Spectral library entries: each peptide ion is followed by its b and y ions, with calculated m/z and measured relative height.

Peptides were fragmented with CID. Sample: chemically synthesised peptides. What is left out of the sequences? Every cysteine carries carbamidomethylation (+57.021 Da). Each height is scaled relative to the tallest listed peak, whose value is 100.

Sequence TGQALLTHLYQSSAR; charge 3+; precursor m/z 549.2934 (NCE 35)
159.076 2 b2
246.156 1 y2
274.643 2 y5++
287.135 14 b3
333.188 4 y3
356.175 2 y6++
358.172 13 b4
411.727 4 b8++
412.717 3 y7++
420.220 22 y4
468.269 5 b9++
471.256 13 b5
481.246 20 y8++
531.770 34 y9++
584.340 7 b6
588.312 48 y10++
613.830 8 b11++
644.854 100 y11++
657.346 4 b12++
680.373 99 y12++
685.388 3 b7
711.342 13 y6
736.381 31 b14++
744.402 53 y13++
772.913 11 y14++
822.447 4 b8
824.426 6 y7
935.531 6 b9
1098.594 2 b10

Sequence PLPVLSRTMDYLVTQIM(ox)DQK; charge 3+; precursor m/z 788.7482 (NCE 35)
275.171 4 y2
389.692 5 y6++
390.198 12 y3
407.265 4 b4
440.216 9 y7++
489.750 7 y8++
498.289 5 b9++
520.349 7 b5
537.234 29 y4
546.292 9 y9++
555.802 21 b10++
607.381 5 b6
627.824 4 y10++
637.334 41 b11++
650.318 36 y5
685.337 7 y11++
693.876 73 b12++
743.410 64 b13++
750.857 20 y12++
763.482 11 b7
778.376 29 y6
793.934 4 b14++
801.381 5 y13++
857.963 18 b15++
864.530 9 b8
879.424 52 y7
914.505 39 b16++
922.948 5 y15++
978.492 25 y8
979.490 20 y16++
988.023 14 b17++
995.571 16 b9
1029.024 5 y17++
1045.537 16 b18++
1077.550 100 y18++
1091.577 20 y9
1109.566 45 b19++
1110.598 45 b10
1134.092 4 y19++
1254.640 4 y10
1273.661 9 b11
1386.745 5 b12
1485.813 2 b13

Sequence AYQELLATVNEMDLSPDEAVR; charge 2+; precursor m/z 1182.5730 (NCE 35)
345.224 1 y3
474.267 9 y4
492.209 1 b4
589.294 3 y5
605.293 3 b5
686.347 64 y6
688.312 2 y12++
718.377 8 b6
773.379 100 y7
788.370 1 y14++
789.414 12 b7
886.463 13 y8
890.462 6 b8
989.530 4 b9
1001.490 21 y9
1103.573 2 b10
1132.530 16 y10
1232.616 10 b11
1261.573 9 y11
1363.656 7 b12
1375.616 52 y12
1474.684 14 y13
1478.683 10 b13
1575.732 25 y14
1591.767 41 b14
1646.769 14 y15
1678.799 29 b15
1759.853 5 y16
1872.937 1 y17

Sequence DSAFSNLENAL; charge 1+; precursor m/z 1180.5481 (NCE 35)
559.309 2 y5
673.352 3 y6
735.331 9 b7
760.384 3 y7
864.373 8 b8
907.452 6 y8
978.416 12 b9
1049.453 100 b10

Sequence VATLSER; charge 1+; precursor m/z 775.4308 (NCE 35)
272.160 89 b3
304.162 77 y2
385.245 60 b4
391.194 57 y3
472.277 60 b5
504.278 100 y4
601.319 98 b6
605.325 96 y5
676.362 19 y6

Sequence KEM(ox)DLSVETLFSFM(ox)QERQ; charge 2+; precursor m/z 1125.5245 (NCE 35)
520.207 12 b4
560.279 4 y4
633.291 8 b5
707.314 8 y5
720.323 4 b6
819.392 8 b7
854.383 8 y6
941.415 38 y7
948.434 12 b8
1049.482 4 b9
1052.490 42 b17++
1061.477 100 y17++
1088.483 38 y8
1162.566 12 b10
1201.567 15 y9
1302.615 27 y10
1309.634 15 b11
1396.667 4 b12
1431.657 31 y11
1530.726 12 y12
1543.735 4 b13
1617.758 19 y13
1730.842 19 y14

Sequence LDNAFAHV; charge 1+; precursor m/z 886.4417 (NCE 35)
255.145 8 y2
326.182 12 y3
343.161 3 b3
473.251 12 y4
544.288 6 y5
561.267 3 b5
632.304 8 b6
658.331 49 y6
769.363 100 b7
773.358 2 y7

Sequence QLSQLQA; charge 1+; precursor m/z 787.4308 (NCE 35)
242.150 4 b2
329.182 11 b3
331.198 13 y3
457.241 26 b4
459.256 15 y4
546.288 34 y5
570.325 89 b5
659.372 4 y6
698.383 100 b6

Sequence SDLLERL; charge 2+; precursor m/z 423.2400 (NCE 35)
132.102 4 y1
203.066 33 b2
288.203 20 y2
316.150 71 b3
322.211 29 y5++
357.693 12 b6++
379.724 8 y6++
417.246 100 y3
429.234 6 b4
530.330 85 y4
558.277 8 b5
643.414 68 y5
714.378 18 b6
758.441 2 y6

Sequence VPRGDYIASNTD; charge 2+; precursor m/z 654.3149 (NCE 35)
235.092 10 y2
349.135 5 y3
353.230 2 b3
401.216 6 b7++
436.167 13 y4
436.735 4 b8++
480.251 4 b9++
507.205 23 y5
525.278 10 b5
537.272 17 b10++
556.254 5 y10++
587.796 100 b11++
604.781 8 y11++
620.289 8 y6
688.341 12 b6
783.352 5 y7
801.425 72 b7
872.462 81 b8
955.400 4 y9
959.495 34 b9
1073.537 30 b10